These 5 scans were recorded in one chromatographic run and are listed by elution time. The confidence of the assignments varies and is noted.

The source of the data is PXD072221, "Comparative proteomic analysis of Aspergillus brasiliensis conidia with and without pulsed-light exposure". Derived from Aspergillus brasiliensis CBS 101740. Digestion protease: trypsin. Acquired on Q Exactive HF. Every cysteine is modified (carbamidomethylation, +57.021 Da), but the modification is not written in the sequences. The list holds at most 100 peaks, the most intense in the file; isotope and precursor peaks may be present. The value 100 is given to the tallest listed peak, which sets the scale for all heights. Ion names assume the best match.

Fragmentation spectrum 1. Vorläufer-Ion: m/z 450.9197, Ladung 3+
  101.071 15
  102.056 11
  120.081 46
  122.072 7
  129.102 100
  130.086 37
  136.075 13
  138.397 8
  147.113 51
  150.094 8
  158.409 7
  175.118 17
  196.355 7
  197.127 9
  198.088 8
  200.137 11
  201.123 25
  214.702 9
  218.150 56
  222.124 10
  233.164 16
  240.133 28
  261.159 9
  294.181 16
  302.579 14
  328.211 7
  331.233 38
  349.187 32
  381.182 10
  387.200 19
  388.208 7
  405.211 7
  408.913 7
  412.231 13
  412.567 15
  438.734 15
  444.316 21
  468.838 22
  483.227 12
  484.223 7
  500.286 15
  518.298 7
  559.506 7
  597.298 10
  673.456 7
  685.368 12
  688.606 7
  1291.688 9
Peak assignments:
129.102 → y1-H2O
218.150 → y2
147.113 → y1
120.081 → imm F
331.233 → y3
130.086 → y1-NH3
240.133 → b2-H2O
201.123 → y2-NH3
444.316 → y4
387.200 → b3-H2O
233.164 → internal-FL-CO
101.071 → imm Q
500.286 → b4-H2O
102.056 → a1
200.137 → y2-H2O
381.182 → b6-H2O++
261.159 → internal-FL
388.208 → b3-H2O 13C
518.298 → b4
405.211 → b3
Sequence: EKFLNM[+15.9949]QLLAK
Confidence: near certain
Matched intensity: 63%
Protein's organism: Aspergillus brasiliensis
Observed mass: 1349.737 Da

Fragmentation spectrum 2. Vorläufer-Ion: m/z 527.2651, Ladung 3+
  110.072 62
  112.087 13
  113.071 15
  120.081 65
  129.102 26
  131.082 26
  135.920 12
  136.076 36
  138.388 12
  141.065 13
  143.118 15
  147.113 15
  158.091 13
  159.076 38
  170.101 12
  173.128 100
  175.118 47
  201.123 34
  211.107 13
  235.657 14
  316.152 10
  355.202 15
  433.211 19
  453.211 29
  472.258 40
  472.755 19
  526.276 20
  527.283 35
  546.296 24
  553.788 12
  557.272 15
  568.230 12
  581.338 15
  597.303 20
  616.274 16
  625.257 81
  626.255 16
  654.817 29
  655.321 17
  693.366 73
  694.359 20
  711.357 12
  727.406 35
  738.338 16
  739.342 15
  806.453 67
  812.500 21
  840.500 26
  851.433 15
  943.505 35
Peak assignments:
173.128 → internal-SL-CO
693.366 → y6
806.453 → y7
120.081 → imm F
110.072 → imm H
175.118 → y1
472.258 → y8++
159.076 → b2
136.076 → imm Y
943.505 → y8
201.123 → internal-SL
654.817 → y11++
131.082 → a2
546.296 → y5
597.303 → y10++
472.755 → y8++ 13C
433.211 → y4
655.321 → y11++ 13C
158.091 → y1-NH3
141.065 → b2-H2O
112.087 → imm R-NH3
553.788 → y9++
711.357 → y12++
Sequence: ASLDSYHLFINGSR
Confidence: near certain
Matched intensity: 60%
Protein's organism: Aspergillus brasiliensis
Observed mass: 1578.773 Da

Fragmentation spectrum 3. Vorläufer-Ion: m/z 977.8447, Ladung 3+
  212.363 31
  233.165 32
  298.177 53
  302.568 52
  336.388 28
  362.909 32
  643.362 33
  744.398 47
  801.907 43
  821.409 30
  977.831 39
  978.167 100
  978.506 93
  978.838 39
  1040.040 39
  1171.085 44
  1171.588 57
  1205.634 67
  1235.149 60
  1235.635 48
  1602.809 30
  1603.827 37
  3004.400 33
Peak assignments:
1205.634 → y11
1235.149 → y22++
1171.588 → y21++ 13C
298.177 → b3-H2O
744.398 → y7
1171.085 → y21++
801.907 → y15++
1040.040 → y19++
643.362 → y6
1602.809 → y15
Sequence: TTLFKDFVTIYGPDKFTNVTNGVTPR
Confidence: very likely
Matched intensity: 44%
Protein's organism: Aspergillus brasiliensis
Observed mass: 2930.512 Da

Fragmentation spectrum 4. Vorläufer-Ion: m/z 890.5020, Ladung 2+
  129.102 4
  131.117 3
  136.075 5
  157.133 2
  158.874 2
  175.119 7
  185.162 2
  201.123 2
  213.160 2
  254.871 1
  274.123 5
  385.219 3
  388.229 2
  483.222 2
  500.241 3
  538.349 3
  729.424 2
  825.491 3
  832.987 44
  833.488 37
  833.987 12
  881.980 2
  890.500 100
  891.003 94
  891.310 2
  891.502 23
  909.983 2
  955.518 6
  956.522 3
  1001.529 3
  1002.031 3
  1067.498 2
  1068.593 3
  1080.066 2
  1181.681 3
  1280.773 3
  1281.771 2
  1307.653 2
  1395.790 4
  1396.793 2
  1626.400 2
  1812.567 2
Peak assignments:
890.500 → prec++
891.003 → prec++ 13C
832.987 → y14++
833.488 → y14++ 13C
891.502 → prec++ 13C2
833.987 → y14++ 13C2
175.119 → y1
955.518 → y8
1395.790 → y12
385.219 → b3
825.491 → b7
1068.593 → y9
1181.681 → y10
1280.773 → y11
500.241 → b4
956.522 → y8 13C
729.424 → y6
213.160 → internal-VI
1281.771 → y11 13C
201.123 → a2
1396.793 → y12 13C
881.980 → prec-NH3++
388.229 → y3
483.222 → b4-NH3
Sequence: DIRDVILPEVLENVR
Confidence: near certain
Matched intensity: 88%
Protein's organism: Aspergillus brasiliensis
Observed mass: 1778.989 Da

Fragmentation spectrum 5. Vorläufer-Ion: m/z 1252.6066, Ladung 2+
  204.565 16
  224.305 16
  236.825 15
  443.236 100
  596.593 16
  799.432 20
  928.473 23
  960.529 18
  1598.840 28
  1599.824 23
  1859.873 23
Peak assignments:
443.236 → y4
1598.840 → y15
928.473 → y9
799.432 → y8
Sequence: GAAGAWMFNGCLQVLESGLVPGNR
Confidence: toss-up
Observed mass: 2503.199 Da